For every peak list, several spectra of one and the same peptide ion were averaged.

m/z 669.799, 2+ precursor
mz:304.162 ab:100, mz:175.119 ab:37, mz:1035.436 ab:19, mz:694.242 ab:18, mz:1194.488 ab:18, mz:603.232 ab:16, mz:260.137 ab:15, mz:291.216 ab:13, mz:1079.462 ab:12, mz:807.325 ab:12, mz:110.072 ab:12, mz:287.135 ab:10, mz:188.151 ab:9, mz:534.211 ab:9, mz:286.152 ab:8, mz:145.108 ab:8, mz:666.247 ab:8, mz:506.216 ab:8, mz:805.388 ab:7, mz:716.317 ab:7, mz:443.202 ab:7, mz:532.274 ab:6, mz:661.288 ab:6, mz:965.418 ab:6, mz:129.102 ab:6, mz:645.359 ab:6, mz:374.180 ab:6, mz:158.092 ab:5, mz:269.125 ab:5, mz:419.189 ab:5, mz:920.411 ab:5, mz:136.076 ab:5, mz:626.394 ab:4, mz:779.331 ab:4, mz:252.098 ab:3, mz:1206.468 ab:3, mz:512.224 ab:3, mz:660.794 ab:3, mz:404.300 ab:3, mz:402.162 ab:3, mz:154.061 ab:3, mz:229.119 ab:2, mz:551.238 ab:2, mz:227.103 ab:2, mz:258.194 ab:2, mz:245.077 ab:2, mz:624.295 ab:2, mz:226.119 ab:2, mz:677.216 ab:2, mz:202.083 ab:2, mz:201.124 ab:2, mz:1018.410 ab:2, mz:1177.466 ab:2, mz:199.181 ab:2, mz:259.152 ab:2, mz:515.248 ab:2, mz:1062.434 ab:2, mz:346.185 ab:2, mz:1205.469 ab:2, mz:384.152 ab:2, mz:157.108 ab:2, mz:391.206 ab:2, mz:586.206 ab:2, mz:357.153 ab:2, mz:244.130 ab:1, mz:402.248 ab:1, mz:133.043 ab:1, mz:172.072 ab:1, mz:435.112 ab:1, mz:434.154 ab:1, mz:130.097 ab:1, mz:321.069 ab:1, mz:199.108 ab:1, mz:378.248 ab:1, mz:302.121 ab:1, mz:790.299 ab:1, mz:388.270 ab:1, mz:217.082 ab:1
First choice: (+144.10)-DNC(+57.02)C(+57.02)ILDER 0.99
Modifications: an iTRAQ 4-plex tag on the N-terminus, carbamidomethylation on C3 and carbamidomethylation on C4 | Monoisotopic mass: 1337.5826 Da | Order not fixed by the main ion series: none
Assigned peaks:
- 304.162: y2
- 175.119: y1
- 1035.436: b7
- 694.242: b4
- 260.137: b1
- 1079.462: y8
- 807.325: b5
- 287.135: y2-NH3
- 534.211: b3
- 286.152: y2-H2O
- 145.108: cleaved tag
- 666.247: a4
- 506.216: a3
- 805.388: y6
- 532.274: y4
- 661.288: p-NH3²⁺
- 965.418: y7
- 645.359: y5
- 374.180: b2
- 158.092: y1-NH3
- 419.189: y3
- 920.411: b6
- 779.331: a5
- 660.794: p-H2O²⁺
- 402.162: y3-NH3
- 229.119: int. LD
- 245.077: int. DE
- 677.216: b4-NH3
- 201.124: int. LD-CO
- 1018.410: b7-NH3
- 515.248: y4-NH3
- 1062.434: y8-NH3
- 346.185: a2
- 157.108: y1-H2O
- 357.153: b2-NH3
- 133.043: imm C(cam)
- 435.112: int. NC(+57.02)C(+57.02)
- 434.154: int. C(+57.02)C(+57.02)I
- 321.069: int. C(+57.02)C(+57.02)
- 790.299: b5-NH3
- 217.082: int. DE-CO

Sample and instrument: The material is from Plasmodium falciparum. The experiment used HCD for fragmentation.